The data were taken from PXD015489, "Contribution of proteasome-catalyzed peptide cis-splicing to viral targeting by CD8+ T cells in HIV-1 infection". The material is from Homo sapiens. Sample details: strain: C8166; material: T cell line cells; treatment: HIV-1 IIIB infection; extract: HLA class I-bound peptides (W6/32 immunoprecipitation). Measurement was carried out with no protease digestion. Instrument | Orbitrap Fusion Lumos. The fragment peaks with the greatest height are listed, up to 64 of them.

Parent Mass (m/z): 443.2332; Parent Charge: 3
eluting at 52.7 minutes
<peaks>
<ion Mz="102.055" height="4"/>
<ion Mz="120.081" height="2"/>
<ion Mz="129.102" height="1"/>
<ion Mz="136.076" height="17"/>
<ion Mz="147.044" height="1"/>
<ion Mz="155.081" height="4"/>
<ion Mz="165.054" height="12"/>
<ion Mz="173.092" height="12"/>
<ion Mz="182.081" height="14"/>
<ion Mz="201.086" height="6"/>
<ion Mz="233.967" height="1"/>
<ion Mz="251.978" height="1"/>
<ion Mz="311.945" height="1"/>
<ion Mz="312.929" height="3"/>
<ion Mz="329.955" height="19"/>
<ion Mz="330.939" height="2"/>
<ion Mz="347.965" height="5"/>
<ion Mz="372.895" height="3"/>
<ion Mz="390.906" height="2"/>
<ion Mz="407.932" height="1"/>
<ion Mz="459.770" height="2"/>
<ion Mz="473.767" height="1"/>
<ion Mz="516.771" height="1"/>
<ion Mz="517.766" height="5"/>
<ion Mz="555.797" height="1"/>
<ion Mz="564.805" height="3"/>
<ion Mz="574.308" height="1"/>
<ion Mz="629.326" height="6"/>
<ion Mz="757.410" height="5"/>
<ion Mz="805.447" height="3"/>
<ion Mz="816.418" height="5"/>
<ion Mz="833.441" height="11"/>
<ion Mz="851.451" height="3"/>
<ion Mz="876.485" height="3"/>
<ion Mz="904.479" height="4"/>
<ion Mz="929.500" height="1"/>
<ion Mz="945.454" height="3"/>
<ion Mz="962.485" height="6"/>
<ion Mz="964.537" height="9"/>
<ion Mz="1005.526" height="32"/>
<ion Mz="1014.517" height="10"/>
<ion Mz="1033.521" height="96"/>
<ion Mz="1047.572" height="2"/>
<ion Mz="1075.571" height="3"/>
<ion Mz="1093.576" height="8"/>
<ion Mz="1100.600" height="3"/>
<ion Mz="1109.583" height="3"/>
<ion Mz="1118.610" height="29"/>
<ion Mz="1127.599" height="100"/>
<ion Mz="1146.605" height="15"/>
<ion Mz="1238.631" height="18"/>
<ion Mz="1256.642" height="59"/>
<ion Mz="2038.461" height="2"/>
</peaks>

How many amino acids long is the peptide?
Residue count: 10.

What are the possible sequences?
{"AELMRRFELY": "99%"}

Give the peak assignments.
E immonium at 102.055, F immonium at 120.081, Y immonium at 136.076, a2 at 173.092, y1 at 182.081, b2 at 201.086, b9-H2O++ at 564.805, b6 at 757.410, a7 at 876.485, b7 at 904.479, a8 at 1005.526, y7 at 1014.517, b8 at 1033.521, y8-H2O at 1109.583, a9 at 1118.610, y8 at 1127.599, b9 at 1146.605, y9-H2O at 1238.631, y9 at 1256.642

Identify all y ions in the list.
y1, y7, y8 and y9.

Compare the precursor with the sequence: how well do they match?
Compared with the calculated m/z (443.2324), the error amounts to +1.8 ppm.

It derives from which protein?
DNA replication licensing factor MCM7 (MCM7, P33993), residues 128 to 137.

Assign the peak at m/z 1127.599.
The identity of the m/z 1127.599 peak is y8: the last 8 residues (LMRRFELY), charge 1+.